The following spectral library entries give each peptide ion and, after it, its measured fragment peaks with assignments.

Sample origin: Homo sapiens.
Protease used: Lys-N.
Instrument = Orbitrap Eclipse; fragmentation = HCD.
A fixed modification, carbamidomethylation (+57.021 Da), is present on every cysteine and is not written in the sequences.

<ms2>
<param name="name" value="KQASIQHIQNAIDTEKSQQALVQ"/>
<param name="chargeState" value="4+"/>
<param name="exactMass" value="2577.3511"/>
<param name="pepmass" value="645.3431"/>
<moz>129.1019 130.0495 147.0759 216.0975 229.0298 240.1337 246.1438 357.6992 397.2187 407.1943 410.2079 453.7586 508.2633 517.7904 543.2996 566.2993 574.8109 596.8264 601.8182 610.3291 652.8746 656.3712 663.3527 666.8674 671.3546 674.3435 680.0291 700.1171 711.3655 714.3814 715.8748 717.0427 717.3694 724.3875 727.3937 729.3690 731.3842 731.8919 735.0469 735.3728 740.7159 752.3868 763.4093 763.8976 764.3954 765.9055 771.9195 774.9054 793.4294 819.4182 822.4084 830.4289 839.4271 847.9480 848.4380 903.4621 906.5167 946.9850 960.0245 1003.4995 1038.5620 1110.5728 1167.6123 1332.7228</moz>
<intensity>44 67 100 5 10 4 29 4 12 4 4 4 5 10 4 5 16 4 8 34 6 11 5 17 4 9 13 4 4 6 4 5 9 18 4 6 6 10 4 8 10 4 4 6 7 4 5 7 11 6 5 9 19 10 8 7 8 4 5 4 4 6 4 6</intensity>
<annotation>"" "y1-NH3" "y1" "SQ internal" "" "b2-NH3" "y2" "" "b7(2+)" "" "" "b8(2+)" "" "b9(2+)" "" "y10(2+)" "b10(2+)" "" "b11-NH3(2+)" "b11(2+)" "" "b6" "" "b12(2+)" "y12-H2O(2+)" "b18(3+)" "" "" "" "" "y13(2+)" "b19(3+)" "" "b13(2+)" "" "" "" "" "" "" "b20(3+)" "" "" "y14-H2O(2+)" "y14-NH3(2+)" "b14-H2O(2+)" "" "b14(2+)" "b7" "" "" "b15-H2O(2+)" "b15(2+)" "" "" "b16(2+)" "b8" "b17(2+)" "" "" "" "b20(2+)" "" "b12"</annotation>
</ms2>
Confidence in the match: high, 99%

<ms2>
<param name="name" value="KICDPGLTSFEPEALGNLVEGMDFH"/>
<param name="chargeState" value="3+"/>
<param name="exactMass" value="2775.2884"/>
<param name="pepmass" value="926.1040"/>
<moz>120.0807 129.1022 136.0756 156.0764 199.1077 207.1125 227.1023 229.0302 277.1184 298.1390 303.1448 411.2226 418.1721 468.7318 477.7413 517.2426 565.2595 582.2882 606.2308 624.8040 671.3239 673.3206 695.3727 717.2647 732.3516 733.3712 735.2737 737.8486 755.8713 756.3654 764.8614 773.3611 773.8753 784.4013 801.3941 814.4144 829.9315 834.3412 885.4420 913.4476 923.4928 947.4198 954.4687 955.5080 958.4476 971.9868 972.4871 1029.5050 1061.4603 1089.5435 1101.4915 1118.4906 1119.5217 1142.5614 1142.8668 1226.5769 1230.5909 1231.5836 1248.5934 1302.6014 1511.7064 1528.7125 1530.7408 1545.7351</moz>
<intensity>51 35 12 41 18 8 44 20 9 46 27 7 21 17 7 31 6 10 46 7 14 8 9 18 19 7 54 6 5 10 19 15 9 26 6 6 7 58 24 6 7 21 19 6 7 7 28 7 20 6 16 71 52 8 6 7 9 29 100 17 6 35 9 9</intensity>
<annotation>"immonium F" "" "" "y1" "EP-CO internal" "" "EP internal" "" "FE internal" "PEA internal" "y2" "PEAL internal" "y3" "" "b9-H2O(2+)" "b4" "" "PEALGN internal" "y5" "b11(2+)" "b6" "b12(2+)" "" "y6-H2O" "" "" "y6" "b13(2+)" "" "" "y14(2+)" "b14(2+)" "" "b7" "" "" "" "y7" "b8" "" "" "y8" "b9-H2O" "" "" "b18(2+)" "b9" "" "y9" "" "" "y10" "" "" "" "" "b11-H2O" "y11" "b11" "y12" "y14-NH3" "y14" "" "b14"</annotation>
</ms2>
Confidence in the match: high, 99%

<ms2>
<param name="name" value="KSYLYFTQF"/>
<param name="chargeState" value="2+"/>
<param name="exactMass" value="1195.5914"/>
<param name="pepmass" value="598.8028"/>
<moz>120.0806 129.1021 133.0605 136.0756 159.0912 166.0860 167.1692 172.7900 229.0243 230.1145 231.1116 247.1422 276.1350 277.1182 277.1567 294.1432 359.1744 364.1852 378.1646 492.2791 535.7809 627.3494 655.3455 656.3591 687.3754 774.4214 792.4368 802.4185 885.4454 903.4576 918.4272 935.4747</moz>
<intensity>100 38 18 22 12 31 4 5 36 15 12 6 20 17 5 7 9 6 6 15 9 9 26 7 6 10 6 19 14 7 9 6</intensity>
<annotation>"immonium F" "" "" "immonium Y" "" "y1" "" "" "" "TQ internal" "" "" "y2-H2O" "y2-NH3" "" "y2" "" "SYL internal" "y3-NH3" "b4" "" "a5" "b5" "" "" "a6" "" "b6" "b7-H2O" "b7" "" ""</annotation>
</ms2>
Confidence in the match: high, 99%